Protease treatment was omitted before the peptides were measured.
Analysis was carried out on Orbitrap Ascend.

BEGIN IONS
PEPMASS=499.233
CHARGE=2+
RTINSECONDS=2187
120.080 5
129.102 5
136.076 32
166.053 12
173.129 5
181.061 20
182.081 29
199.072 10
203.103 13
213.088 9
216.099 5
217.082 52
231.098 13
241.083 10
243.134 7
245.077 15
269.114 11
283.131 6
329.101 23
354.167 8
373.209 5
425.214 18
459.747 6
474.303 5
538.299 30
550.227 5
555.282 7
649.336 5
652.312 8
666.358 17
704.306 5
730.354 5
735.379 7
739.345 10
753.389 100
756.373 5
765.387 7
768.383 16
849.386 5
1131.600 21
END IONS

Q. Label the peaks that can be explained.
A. {"182.08": "y_1+", "269.11": "y_2+", "425.21": "y_3+", "538.30": "y_4+", "666.36": "y_5+", "753.39": "y_6+", "245.08": "b_2+", "649.34": "y_5-NH3+", "735.38": "y_6-H2O+", "217.08": "a_2+", "216.10": "int SQ", "136.08": "imm. Y"}

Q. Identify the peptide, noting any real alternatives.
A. DESQLRSY
Posterior probability: 99%

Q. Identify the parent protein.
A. Hypoxia-inducible factor 1-alpha inhibitor (HIF1AN, Q9NWT6), residues 28 to 35.

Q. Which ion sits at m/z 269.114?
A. Peak at m/z 269.114, assigned y_2+: the last 2 residues (SY), charge 1+.

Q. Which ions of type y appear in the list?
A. y1, y2, y3, y4, y5 and y6.

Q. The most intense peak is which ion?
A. m/z: 753.389 | Ion: y_6+ | Description: the last 6 residues (SQLRSY), charge 1+